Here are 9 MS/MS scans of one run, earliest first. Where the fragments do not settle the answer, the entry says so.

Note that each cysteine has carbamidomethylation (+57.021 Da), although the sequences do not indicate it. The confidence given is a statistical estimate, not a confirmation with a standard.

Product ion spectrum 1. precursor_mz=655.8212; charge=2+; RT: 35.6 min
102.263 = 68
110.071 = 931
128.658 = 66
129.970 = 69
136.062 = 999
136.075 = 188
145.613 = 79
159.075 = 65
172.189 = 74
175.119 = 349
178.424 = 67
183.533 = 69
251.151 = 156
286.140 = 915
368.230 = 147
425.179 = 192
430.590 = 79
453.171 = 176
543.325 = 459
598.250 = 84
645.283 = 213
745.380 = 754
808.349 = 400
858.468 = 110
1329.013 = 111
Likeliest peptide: DAEHLSDGTPLR [90%]
Chemical formula: C54H87N17O21
Labelled peaks:
ion	m/z
immonium H	110.071
a2	159.075
y1	175.119
int. HL	251.151
y3-NH3	368.230
a4	425.179
b4	453.171
y5	543.325
y7	745.380
y8	858.468

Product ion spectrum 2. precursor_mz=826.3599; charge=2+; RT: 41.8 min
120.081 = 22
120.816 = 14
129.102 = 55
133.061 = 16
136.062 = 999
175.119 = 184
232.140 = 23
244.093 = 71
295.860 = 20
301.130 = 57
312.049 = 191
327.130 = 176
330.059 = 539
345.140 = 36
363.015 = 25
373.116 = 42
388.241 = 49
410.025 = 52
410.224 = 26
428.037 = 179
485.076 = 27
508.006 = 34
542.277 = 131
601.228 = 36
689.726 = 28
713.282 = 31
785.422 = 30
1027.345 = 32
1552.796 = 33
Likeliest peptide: DQTFPCDLDGDGRR [90%]
Chemical formula: C66H102N22O26S
Labelled peaks:
ion	m/z
immonium F	120.081
y1	175.119
b2	244.093
b3-H2O	327.130
b3	345.140
int. PCD	373.116
y3	388.241
y5-H2O	542.277
int. PCDLD	601.228

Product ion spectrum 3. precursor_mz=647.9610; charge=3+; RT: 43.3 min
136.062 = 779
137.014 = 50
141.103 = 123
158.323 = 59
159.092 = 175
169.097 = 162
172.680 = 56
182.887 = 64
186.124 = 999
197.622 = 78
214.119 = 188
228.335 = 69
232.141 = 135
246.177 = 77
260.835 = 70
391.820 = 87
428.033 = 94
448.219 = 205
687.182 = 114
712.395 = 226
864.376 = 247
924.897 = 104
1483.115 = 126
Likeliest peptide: NVLGWQDAGHAETDSEGR [60%] or anything else [40%]
Labelled peaks:
ion	m/z
immonium W	159.092
a2	186.124
b2	214.119
y2	232.141
y4	448.219
y8	864.376

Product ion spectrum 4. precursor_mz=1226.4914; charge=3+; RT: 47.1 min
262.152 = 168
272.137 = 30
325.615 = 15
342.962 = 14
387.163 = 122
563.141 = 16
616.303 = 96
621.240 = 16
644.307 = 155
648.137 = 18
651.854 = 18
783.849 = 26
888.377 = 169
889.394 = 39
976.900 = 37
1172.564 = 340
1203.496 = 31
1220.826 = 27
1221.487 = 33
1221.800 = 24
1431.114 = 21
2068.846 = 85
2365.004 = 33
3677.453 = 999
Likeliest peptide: RDDTWVDEGEYEDDEEEYDDEEAARPQESR [90%]
Chemical formula: C150H213N41O68
Labelled peaks:
ion	m/z
y2	262.152
b2	272.137
b3	387.163
y5	616.303
y11++	644.307
b7	888.377
y16++	976.900
y10	1172.564
b10	1203.496
precursor-NH3+++	1220.826
precursor	3677.453

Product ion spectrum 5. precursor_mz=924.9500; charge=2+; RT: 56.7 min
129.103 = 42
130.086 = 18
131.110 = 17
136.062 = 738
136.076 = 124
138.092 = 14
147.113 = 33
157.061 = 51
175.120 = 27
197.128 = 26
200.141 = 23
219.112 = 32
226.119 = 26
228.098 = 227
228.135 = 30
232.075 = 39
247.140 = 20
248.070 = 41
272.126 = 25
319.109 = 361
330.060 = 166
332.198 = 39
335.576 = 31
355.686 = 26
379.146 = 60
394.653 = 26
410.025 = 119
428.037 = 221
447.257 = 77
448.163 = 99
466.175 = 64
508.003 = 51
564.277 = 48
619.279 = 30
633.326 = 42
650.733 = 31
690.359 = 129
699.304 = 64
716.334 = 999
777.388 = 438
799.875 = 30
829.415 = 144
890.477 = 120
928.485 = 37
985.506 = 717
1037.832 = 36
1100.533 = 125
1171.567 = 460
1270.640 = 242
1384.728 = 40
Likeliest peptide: SCAFLVADGVIPSNENR [50%] or SCAFLVADGVLPSNENR [50%]
Labelled peaks under the best match:
ion	m/z
y1	175.120
int. AF	219.112
int. CA	232.075
b2	248.070
int. DGV	272.126
b3	319.109
int. AFL	332.198
int. CAF	379.146
b4-H2O	448.163
b4	466.175
y5	619.279
y6-NH3	699.304
y6	716.334
y7	829.415
y8	928.485
y9	985.506
y10	1100.533
y11	1171.567
y12	1270.640

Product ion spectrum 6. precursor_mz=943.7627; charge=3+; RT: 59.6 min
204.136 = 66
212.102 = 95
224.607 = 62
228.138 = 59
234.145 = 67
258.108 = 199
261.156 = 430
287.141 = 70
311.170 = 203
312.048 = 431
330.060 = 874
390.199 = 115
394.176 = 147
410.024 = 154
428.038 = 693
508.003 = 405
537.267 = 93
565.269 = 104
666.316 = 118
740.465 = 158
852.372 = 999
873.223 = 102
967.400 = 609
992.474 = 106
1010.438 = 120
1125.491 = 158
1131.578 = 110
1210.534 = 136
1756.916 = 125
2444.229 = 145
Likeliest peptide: EGAVDAEDRVTIDFTGSVDGEEFEGGK [90%]
Chemical formula: C119H181N31O49
Labelled peaks:
ion	m/z
y2	204.136
b3	258.108
y3	261.156
y4	390.199
y5	537.267
y6	666.316
y8	852.372
y9	967.400
y12	1210.534

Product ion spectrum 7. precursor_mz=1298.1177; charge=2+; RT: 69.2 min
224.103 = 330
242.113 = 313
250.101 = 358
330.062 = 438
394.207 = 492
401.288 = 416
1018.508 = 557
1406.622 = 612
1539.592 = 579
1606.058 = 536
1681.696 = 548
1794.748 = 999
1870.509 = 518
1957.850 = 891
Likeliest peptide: LIAGPSVYICDECVDLCNDIIR [90%]
Chemical formula: C110H179N29O37S3
Labelled peaks:
ion	m/z
int. GPS-H2O	224.103
int. GPS	242.113
y3	401.288
y8	1018.508
y11	1406.622
y13	1681.696
y14	1794.748
y15	1957.850

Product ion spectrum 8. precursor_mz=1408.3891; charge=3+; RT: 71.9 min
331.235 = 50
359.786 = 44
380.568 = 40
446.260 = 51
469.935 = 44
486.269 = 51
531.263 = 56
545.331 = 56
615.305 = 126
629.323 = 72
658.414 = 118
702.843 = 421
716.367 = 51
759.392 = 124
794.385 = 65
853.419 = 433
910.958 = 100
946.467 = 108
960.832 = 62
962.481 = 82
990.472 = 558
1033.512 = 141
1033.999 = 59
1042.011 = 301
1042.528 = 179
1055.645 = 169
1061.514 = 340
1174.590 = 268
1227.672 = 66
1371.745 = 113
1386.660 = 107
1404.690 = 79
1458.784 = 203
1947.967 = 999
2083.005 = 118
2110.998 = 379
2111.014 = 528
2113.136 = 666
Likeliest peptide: RISEETHHALTELSTNAGYPITETLSGSGDLGQVLVDAIK [90%]
Chemical formula: C182H296N50O65
Labelled peaks:
ion	m/z
y3	331.235
y4	446.260
b4	486.269
b9++	531.263
y5	545.331
b5	615.305
b11-H2O++	629.323
y6	658.414
b12++	702.843
b6	716.367
b13++	759.392
b14-NH3++	794.385
b7	853.419
a8	962.481
b8	990.472
a9	1033.512
y10	1055.645
b9	1061.514
b10	1174.590
y14	1371.745
b12-H2O	1386.660
b12	1404.690
y15	1458.784
b18	1947.967
b19	2111.014
y21	2113.136

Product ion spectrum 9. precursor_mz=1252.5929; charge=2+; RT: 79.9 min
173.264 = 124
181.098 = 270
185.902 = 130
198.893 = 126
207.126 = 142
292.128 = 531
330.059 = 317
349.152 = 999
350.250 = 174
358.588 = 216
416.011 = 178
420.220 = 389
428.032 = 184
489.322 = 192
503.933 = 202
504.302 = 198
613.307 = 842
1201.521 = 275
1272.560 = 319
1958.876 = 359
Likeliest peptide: YQGVVGLEGDTLAACLEDYFQR [60%] or anything else [40%]
Labelled peaks:
ion	m/z
b2	292.128
b3	349.152
y4	613.307
y9	1201.521
y10	1272.560

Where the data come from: Peptides were generated by digestion with trypsin.